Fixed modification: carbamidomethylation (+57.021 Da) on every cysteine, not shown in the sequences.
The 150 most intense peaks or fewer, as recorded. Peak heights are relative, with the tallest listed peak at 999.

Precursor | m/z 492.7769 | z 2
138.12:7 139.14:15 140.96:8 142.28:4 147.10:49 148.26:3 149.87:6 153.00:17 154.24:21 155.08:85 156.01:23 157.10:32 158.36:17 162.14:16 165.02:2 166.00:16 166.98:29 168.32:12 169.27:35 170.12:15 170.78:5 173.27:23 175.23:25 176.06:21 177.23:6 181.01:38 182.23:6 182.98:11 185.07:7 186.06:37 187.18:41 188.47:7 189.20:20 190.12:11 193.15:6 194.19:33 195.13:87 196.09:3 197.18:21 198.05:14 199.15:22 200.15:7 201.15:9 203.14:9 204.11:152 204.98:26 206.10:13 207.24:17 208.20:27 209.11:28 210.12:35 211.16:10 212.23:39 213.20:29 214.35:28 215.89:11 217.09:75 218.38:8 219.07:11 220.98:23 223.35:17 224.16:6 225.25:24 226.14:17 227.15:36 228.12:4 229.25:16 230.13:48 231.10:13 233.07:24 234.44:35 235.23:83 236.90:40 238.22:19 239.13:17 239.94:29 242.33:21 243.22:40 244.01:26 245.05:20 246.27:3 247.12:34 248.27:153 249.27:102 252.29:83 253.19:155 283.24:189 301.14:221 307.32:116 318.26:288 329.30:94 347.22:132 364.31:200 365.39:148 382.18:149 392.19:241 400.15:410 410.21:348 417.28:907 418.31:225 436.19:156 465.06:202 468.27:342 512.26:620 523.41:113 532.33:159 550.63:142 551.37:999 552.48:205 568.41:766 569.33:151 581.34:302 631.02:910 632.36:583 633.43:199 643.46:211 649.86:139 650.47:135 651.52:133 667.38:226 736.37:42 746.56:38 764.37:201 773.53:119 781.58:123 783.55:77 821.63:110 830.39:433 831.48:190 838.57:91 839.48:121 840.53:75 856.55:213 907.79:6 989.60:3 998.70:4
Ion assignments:
* 417.28 = y4
* 568.41 = b5
* 830.39 = y8
* 318.26 = y3
* 667.38 = b6
* 418.31 = y4 isotope
* 301.14 = y3-NH3
* 764.37 = b7-NH3
* 831.48 = y8 isotope
* 532.33 = y5
* 436.19 = b4-NH3
* 204.11 = y2
* 569.33 = b5 isotope
* 650.47 = b6-NH3
* 781.58 = b7
* 773.53 = y7
* 307.32 = b3-H2O
* 838.57 = b8
* 195.13 = b2-NH3
* 155.08 = b1
* 147.10 = y1
* 187.18 = y2-NH3
* 212.23 = b2
* 186.06 = y2-H2O
* 194.19 = b2-H2O
* 209.11 = y4++
First choice: [Delta:H(2)C(2)]-KGIQDVNGK (0.90)
Mods: an acetaldehyde adduct on the N-terminus | Monoisotopic mass: 983.5400 Da | Matched intensity: 34% | Bonds covered: 7 of 8 | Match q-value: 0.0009 | From protein: Methyl-accepting chemotaxis protein McpC (mcpC, P54576) | Species: Bacillus subtilis | Residues the ladder does not order: I3-Q4

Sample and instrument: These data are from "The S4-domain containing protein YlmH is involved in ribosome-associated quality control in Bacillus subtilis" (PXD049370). In terms of species, the sample is from Bacillus subtilis subsp. subtilis str. 168. The study looks for new ribosome rescue factors in Bacillus subtilis and identifies YlmH as a ribosome-associated quality control factor. Proteomics of anti-FLAG pull-downs (YlmH-FLAG, other tagged proteins and an untagged control) confirmed that YlmH co-purifies with 50S ribosomal subunit proteins. Recorded for this sample: strain: 168; material: cells; medium: LB; extract: anti-FLAG affinity pull-down, in-gel tryptic digest. The peptides result from digestion with trypsin. The mass spectrometer used for acquisition was Q Exactive Plus. Fragment masses are of low resolution, good to about 0.5 m/z.